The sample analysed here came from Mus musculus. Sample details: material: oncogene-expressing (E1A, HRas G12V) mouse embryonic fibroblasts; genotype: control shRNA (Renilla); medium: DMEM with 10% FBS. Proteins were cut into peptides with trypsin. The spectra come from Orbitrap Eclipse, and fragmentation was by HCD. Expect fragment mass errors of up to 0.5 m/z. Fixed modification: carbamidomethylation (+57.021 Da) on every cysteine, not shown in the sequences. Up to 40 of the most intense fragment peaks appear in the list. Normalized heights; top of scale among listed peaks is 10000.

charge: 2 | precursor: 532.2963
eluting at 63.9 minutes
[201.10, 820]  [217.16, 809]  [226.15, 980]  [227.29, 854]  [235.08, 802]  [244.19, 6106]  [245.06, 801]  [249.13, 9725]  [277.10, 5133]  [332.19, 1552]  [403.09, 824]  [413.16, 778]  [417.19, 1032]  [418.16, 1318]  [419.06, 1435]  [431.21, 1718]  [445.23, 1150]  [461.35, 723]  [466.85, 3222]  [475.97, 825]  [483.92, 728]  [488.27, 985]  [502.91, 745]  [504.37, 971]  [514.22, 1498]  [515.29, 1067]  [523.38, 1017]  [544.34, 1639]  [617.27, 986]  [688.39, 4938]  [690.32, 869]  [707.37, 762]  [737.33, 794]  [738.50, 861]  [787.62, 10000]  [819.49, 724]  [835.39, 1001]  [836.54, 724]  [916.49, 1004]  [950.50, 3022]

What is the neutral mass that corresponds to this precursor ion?
Neutral mass: 1062.578 Da; formula: (m/z − 1.00728) × 2.

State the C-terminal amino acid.
Lysine, K.

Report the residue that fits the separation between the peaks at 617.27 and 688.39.
Subtraction gives 71.12, which matches the residue mass of alanine (A) (71.04).

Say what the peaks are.
y2 244.19
y4 488.27
y5 617.27
y6 688.39
y7 787.62
y8 950.50
y8 2+ 475.97
b2 277.10
b6 707.37
y2-H2O 226.15
y8-H2O 2+ 466.85
a2 249.13
parent-H2O 2+ 523.38

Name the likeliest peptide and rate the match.
LYVAEMIPK [very strong, 99%]